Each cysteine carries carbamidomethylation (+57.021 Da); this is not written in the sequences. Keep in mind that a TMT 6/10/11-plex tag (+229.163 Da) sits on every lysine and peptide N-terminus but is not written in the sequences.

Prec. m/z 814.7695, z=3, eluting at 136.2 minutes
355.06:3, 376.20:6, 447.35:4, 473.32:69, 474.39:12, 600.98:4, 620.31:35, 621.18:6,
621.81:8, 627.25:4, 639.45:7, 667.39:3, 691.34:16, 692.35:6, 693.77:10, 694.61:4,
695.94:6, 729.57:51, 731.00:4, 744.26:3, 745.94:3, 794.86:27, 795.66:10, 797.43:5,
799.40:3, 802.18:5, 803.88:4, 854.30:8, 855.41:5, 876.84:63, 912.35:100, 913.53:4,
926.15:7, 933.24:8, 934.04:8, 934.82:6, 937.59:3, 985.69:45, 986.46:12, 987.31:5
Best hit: LQGVSCQVVEGAMYAFPK
Confidence: 0.99
Mods: only the fixed ones
Precursor mass error: +0.6 ppm
Bonds covered: 9 of 17
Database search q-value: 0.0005
From protein: Alanine transaminase (PAPYR_3344, A0ABQ8UMD4)
Location: 383-400
Taxon: Paratrimastix pyriformis
Neutral mass: 2441.287 Da
Residues whose order the peaks leave open: L1-V4, S5-V9, E10-G11
What each peak is: 376.20 -> y1 | 473.32 -> y2 | 474.39 -> y2 M+1 | 620.31 -> y3 | 621.18 -> y3 M+1 | 621.81 -> y9²⁺ | 627.25 -> b4 | 691.34 -> y4 | 692.35 -> y4 M+1 | 693.77 -> b11²⁺ | 729.57 -> b12²⁺ | 794.86 -> b13²⁺ | 854.30 -> y5 | 855.41 -> y5 M+1 | 876.84 -> b14²⁺ | 912.35 -> b15²⁺ | 985.69 -> b16²⁺

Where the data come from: The sample material stems from Paratrimastix pyriformis. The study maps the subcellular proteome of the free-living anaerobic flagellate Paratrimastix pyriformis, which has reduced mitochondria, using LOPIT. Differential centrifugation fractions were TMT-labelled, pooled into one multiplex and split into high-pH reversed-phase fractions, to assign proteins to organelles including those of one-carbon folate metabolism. Experimental condition: material: cells; tmt channels: differential centrifugation subcellular fractions (LOPIT). Digestion protease: trypsin. For these measurements the instrument was Orbitrap Fusion and fragmentation was done by CID. Fragments were measured at unit resolution, so match them within 0.5 m/z.